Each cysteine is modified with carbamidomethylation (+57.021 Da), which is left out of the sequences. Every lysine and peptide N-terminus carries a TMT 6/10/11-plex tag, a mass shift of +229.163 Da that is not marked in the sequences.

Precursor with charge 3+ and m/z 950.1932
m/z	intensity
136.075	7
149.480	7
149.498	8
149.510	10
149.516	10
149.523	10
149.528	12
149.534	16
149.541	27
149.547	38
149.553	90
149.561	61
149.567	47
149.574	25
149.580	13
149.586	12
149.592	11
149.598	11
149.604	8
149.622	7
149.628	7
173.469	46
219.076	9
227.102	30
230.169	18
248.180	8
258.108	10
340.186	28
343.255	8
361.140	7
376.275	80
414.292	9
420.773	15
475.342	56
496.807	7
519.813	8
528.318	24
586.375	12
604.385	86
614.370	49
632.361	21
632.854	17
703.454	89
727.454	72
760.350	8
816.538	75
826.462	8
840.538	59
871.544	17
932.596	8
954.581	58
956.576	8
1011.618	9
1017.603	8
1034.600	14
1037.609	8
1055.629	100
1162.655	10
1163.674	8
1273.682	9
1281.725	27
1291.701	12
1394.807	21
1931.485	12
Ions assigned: 376.275 y1 | 475.342 y2 | 604.385 y3 | 703.454 y4 | 816.538 y5 | 1034.600 y6 | 1162.655 y7 | 1291.701 y8 | 343.255 b1 | 414.292 b2 | 614.370 b4 | 727.454 b5 | 840.538 b6 | 954.581 b7 | 1055.629 b8 | 1281.725 b10 | 1394.807 b11 | 586.375 y3-H2O | 1037.609 b8-H2O | 227.102 internal PE | 258.108 internal EQ | 340.186 internal PEL | 760.350 internal PELYEQ | 136.075 immonium Y | 230.169 cleaved tag
Ranking:
- IAAEILNTPELYEQW(diox)LVEVK - 90%
Mods: dioxidation on W15
Elemental formula: C126[13C]8H212N26[15N]2O39
Bonds covered: 17 of 19
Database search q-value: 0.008
From protein: Aspartate aminotransferase (CTHT_0000600, G0RYU4)
Protein positions: 317-336
Species: Chaetomium thermophilum
Precursor neutral mass: 2847.558 Da
Order not fixed by the main ion series: A3-E4, P9-E10

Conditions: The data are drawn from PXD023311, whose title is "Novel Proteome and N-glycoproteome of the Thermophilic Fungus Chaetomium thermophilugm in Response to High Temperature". Sample from Thermochaetoides thermophila. Conditions of this sample: strain: CGMCC 3.17990; material: mycelium; medium: CCM medium; time: 3 days growth; temperature: 30, 50 and 55 °C mixed in one TMT set; fraction: 2. enzyme=trypsin. Fragmentation: HCD; instrument: Q Exactive Plus.